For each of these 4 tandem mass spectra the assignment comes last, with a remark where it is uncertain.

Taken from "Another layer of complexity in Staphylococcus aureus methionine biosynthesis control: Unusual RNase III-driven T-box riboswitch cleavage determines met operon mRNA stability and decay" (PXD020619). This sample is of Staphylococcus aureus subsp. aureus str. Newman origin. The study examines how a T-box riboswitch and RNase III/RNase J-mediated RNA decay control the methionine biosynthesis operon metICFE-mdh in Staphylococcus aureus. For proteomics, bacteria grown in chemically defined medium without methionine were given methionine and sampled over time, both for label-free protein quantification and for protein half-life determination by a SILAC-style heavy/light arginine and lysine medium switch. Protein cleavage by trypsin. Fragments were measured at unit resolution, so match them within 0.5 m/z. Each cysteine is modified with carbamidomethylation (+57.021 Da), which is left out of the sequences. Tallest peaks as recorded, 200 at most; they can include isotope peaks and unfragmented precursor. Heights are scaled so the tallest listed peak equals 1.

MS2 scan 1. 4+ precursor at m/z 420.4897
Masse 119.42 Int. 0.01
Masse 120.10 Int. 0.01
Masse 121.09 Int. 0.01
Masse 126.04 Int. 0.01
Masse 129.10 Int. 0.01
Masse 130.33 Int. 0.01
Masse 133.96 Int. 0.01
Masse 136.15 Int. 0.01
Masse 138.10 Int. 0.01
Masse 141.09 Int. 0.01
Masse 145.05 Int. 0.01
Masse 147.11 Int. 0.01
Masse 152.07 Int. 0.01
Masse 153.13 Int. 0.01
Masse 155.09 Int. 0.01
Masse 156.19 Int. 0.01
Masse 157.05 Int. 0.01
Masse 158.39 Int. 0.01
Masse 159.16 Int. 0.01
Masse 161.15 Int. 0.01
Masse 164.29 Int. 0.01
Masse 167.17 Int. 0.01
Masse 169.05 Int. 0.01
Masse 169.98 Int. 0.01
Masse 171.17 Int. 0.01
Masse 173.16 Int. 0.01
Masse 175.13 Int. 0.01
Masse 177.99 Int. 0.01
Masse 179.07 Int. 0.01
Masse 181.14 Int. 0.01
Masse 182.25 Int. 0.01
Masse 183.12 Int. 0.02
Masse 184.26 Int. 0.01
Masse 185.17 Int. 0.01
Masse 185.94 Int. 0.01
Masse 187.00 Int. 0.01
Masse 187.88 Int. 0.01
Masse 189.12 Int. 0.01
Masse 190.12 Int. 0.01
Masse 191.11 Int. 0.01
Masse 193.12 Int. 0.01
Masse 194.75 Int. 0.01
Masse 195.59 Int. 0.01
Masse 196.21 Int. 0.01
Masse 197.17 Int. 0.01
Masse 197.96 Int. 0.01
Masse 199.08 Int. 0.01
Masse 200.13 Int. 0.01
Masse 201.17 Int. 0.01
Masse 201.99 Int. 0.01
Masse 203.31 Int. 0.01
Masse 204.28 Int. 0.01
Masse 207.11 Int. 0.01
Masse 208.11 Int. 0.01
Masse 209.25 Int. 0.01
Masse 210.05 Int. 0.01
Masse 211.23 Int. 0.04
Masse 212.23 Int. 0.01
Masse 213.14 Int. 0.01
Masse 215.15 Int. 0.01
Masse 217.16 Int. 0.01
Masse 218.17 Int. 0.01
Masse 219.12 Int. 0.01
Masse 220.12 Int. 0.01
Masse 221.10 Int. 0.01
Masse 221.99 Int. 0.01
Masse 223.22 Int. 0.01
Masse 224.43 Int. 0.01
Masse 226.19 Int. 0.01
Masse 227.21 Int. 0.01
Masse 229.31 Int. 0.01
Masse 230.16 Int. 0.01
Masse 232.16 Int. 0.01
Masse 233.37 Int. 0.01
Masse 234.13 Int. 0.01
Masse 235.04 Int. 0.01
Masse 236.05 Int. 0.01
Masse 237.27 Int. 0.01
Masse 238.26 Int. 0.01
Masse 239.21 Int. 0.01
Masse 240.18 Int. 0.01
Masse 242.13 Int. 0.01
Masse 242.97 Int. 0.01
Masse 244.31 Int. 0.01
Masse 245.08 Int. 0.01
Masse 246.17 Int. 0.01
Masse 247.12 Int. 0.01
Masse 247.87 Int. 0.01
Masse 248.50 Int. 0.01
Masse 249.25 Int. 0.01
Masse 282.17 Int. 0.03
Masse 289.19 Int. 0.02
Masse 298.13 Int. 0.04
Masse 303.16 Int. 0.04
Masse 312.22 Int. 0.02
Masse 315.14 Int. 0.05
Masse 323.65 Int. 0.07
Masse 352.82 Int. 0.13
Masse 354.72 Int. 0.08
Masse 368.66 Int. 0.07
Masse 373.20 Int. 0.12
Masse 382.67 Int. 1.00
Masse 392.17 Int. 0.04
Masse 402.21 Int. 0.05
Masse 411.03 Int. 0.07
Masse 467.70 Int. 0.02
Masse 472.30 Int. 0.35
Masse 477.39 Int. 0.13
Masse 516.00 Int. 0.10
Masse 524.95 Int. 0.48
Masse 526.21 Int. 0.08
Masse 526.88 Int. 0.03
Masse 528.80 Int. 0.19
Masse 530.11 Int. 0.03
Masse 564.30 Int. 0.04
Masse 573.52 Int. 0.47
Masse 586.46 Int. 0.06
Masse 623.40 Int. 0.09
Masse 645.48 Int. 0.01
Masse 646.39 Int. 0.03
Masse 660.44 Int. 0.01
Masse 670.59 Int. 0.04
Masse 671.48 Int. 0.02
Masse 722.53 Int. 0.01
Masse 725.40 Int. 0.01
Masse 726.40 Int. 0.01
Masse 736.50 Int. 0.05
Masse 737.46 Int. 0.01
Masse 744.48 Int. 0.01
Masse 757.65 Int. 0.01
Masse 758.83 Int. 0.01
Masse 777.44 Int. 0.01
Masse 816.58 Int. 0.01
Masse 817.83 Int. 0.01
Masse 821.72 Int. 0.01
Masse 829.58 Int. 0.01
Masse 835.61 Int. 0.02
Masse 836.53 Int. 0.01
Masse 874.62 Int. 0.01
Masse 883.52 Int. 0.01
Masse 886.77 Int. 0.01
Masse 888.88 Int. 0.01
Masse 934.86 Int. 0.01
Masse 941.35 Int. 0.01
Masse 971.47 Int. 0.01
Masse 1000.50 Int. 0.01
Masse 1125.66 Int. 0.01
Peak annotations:
mz,ion
646.39,y_6
323.65,y_6++
373.20,y_7++ +V
282.17,y_8+++ +V
472.30,y_9++ +V
528.80,y_10++ +L
352.82,y_10+++
564.30,y_11++ +A
623.40,b_5
312.22,b_5++
736.50,b_6 +L
368.66,b_6++
467.70,b_8++ +VV
477.39,b_13-H2O+++
737.46,b_6 13C
Candidates:
1) FRFTALVVVGDKNGR: 90%
Mass error: -1.1 ppm
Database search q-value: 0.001
Protein match: Small ribosomal subunit protein uS5 (rpsE, A6QJ75)
Location: 31-45
Organism: Staphylococcus aureus

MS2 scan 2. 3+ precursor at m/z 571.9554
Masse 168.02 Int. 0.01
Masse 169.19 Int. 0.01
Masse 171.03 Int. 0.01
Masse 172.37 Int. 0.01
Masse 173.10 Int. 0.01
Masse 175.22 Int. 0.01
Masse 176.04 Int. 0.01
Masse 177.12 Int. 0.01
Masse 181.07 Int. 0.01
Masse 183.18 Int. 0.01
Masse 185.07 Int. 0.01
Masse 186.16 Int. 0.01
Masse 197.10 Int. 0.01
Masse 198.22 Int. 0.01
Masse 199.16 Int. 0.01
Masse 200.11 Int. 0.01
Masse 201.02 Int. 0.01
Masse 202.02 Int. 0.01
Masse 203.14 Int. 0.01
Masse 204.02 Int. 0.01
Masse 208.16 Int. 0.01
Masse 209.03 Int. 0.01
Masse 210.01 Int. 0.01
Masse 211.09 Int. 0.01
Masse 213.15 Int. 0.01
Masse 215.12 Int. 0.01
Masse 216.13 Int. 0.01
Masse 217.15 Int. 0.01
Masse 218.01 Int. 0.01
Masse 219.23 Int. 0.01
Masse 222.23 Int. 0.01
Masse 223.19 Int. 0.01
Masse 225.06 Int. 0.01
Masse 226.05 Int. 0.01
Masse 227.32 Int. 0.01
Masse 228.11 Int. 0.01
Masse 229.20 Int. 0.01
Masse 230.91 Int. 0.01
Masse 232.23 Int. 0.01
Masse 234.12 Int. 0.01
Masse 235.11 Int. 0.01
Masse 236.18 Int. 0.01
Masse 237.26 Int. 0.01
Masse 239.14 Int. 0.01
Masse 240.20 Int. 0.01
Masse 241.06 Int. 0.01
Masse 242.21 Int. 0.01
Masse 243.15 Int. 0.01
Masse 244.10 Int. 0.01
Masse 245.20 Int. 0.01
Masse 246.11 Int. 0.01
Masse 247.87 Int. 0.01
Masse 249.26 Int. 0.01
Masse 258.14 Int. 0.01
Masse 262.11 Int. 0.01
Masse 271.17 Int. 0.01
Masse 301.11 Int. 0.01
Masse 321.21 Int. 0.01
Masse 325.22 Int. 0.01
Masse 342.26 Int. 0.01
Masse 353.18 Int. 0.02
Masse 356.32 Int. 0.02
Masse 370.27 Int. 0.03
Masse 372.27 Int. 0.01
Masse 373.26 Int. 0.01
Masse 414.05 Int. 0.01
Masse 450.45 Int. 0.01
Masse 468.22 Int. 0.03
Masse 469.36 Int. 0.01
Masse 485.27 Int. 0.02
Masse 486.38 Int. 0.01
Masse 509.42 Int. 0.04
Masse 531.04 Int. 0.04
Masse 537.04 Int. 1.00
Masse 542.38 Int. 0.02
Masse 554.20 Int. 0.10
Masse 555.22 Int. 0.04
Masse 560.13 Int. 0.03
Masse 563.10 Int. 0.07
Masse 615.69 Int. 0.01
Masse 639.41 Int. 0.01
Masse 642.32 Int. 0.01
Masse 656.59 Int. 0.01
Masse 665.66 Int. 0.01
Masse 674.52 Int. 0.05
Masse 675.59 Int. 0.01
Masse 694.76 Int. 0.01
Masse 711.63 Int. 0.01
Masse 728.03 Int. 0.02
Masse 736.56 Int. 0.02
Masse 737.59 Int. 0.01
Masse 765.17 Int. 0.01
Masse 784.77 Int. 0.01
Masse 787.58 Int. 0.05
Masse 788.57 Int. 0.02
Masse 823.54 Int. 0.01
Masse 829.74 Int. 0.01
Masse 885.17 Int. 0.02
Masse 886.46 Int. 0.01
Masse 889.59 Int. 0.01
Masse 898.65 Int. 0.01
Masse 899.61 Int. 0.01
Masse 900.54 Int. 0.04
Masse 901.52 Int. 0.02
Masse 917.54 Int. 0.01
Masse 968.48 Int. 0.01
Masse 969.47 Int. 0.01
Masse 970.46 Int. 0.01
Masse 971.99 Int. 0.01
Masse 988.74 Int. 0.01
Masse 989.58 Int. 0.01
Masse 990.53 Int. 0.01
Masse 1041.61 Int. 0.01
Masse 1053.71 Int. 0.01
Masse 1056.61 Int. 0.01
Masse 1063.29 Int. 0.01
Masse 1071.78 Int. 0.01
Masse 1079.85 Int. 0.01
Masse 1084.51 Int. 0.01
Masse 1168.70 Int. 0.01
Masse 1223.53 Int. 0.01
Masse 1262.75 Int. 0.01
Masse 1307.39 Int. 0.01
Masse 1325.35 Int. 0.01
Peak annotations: no ion series assigned
Candidates: no confident match

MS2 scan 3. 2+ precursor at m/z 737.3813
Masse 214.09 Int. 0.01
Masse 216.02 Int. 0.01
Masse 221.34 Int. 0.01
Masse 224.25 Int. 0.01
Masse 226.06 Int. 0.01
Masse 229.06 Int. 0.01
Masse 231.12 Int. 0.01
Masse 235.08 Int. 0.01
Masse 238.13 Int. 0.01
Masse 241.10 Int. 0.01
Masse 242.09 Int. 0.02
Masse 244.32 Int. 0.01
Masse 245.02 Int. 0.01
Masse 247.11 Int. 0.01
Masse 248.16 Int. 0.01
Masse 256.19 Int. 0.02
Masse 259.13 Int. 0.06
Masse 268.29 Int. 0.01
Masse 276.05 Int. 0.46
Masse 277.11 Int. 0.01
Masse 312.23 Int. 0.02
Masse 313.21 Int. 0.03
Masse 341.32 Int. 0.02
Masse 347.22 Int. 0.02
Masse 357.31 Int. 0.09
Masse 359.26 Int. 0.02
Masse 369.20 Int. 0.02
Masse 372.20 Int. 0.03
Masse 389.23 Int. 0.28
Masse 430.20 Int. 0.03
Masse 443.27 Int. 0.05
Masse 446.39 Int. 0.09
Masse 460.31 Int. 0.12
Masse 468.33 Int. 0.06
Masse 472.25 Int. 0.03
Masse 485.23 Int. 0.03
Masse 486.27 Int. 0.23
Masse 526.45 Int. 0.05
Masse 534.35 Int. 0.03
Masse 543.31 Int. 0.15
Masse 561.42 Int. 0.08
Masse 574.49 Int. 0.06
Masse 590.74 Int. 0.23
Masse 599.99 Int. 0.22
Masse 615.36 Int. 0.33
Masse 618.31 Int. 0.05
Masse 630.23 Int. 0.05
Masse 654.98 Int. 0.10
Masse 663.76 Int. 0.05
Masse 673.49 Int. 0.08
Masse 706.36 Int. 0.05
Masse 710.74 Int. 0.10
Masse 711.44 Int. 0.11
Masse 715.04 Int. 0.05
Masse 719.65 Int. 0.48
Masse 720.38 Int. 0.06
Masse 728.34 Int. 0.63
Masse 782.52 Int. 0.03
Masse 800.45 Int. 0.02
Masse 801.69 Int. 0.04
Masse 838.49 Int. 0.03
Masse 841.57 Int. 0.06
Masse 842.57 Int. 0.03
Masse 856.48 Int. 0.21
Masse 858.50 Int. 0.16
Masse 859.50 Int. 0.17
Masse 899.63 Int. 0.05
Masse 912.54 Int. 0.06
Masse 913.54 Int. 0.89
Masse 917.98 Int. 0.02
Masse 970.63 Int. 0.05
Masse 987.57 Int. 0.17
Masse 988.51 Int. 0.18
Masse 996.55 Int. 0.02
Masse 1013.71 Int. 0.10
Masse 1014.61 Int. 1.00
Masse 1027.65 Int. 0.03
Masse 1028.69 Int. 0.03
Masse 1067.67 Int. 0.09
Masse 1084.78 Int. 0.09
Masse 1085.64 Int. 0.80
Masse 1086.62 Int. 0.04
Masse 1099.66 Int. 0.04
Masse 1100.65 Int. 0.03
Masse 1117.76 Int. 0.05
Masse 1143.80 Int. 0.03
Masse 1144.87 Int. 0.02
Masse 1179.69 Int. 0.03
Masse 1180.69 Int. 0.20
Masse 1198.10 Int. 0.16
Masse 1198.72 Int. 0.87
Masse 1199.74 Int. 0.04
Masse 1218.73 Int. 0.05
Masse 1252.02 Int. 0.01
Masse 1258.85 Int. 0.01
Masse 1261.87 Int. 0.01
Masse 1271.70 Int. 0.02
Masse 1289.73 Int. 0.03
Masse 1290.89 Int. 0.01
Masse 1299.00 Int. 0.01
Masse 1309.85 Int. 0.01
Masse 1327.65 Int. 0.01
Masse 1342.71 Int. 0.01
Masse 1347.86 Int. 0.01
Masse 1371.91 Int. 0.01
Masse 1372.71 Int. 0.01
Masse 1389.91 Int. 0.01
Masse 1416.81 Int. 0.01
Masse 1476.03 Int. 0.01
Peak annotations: no ion series assigned
Candidates: no peptide assigned

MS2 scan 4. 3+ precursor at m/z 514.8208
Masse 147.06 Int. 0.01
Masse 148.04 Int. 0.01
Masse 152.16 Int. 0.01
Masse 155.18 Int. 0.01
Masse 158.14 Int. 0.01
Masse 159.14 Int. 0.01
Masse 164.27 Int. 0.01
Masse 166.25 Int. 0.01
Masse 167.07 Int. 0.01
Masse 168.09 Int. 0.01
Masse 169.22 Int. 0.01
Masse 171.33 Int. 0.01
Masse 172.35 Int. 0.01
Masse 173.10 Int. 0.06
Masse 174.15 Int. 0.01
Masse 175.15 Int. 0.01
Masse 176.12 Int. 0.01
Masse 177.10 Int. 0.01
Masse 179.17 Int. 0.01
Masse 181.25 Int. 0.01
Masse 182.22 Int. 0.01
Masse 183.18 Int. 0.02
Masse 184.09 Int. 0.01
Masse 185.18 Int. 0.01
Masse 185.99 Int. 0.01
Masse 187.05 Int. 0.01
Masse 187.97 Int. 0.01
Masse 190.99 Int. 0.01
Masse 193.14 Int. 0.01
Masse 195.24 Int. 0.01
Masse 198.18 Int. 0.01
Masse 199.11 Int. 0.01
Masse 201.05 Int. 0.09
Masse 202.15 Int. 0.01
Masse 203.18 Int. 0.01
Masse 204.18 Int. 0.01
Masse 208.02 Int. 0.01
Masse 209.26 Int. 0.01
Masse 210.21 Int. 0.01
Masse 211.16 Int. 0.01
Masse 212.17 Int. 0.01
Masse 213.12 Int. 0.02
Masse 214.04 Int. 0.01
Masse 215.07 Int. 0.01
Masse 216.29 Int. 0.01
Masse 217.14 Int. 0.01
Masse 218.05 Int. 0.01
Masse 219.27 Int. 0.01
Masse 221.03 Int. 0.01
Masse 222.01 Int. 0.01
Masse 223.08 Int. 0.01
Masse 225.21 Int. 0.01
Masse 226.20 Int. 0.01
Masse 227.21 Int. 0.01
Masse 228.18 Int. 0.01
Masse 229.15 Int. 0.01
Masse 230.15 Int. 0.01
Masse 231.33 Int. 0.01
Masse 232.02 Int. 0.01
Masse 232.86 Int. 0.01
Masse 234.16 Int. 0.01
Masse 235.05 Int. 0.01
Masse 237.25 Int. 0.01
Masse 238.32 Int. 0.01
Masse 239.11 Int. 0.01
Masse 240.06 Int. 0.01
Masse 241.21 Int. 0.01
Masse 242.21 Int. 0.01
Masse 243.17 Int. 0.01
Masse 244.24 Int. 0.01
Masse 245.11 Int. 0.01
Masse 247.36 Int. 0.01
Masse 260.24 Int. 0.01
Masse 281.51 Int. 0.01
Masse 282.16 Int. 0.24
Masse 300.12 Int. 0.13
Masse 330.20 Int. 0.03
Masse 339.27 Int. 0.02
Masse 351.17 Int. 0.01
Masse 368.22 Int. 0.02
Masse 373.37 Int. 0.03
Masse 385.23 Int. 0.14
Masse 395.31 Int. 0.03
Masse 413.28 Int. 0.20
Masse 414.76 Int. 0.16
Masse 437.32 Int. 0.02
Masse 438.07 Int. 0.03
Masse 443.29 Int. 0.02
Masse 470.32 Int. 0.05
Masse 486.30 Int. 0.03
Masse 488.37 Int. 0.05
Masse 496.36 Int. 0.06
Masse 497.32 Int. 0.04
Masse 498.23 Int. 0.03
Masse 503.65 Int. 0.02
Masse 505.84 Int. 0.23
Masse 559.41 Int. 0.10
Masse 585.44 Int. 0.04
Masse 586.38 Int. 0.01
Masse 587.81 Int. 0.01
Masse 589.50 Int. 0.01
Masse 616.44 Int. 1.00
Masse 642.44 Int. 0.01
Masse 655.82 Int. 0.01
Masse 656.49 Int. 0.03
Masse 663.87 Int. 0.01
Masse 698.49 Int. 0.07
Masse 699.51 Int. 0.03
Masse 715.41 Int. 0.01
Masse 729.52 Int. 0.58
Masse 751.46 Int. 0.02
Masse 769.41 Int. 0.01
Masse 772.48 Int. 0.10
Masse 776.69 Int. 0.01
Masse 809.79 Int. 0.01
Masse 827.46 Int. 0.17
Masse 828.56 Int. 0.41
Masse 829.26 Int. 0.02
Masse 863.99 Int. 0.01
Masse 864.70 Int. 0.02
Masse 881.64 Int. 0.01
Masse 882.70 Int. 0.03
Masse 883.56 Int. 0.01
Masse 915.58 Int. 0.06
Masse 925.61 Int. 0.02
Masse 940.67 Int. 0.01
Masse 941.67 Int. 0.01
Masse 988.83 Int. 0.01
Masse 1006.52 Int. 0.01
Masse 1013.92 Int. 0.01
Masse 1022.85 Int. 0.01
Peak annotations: no ion series assigned
Candidates: not identified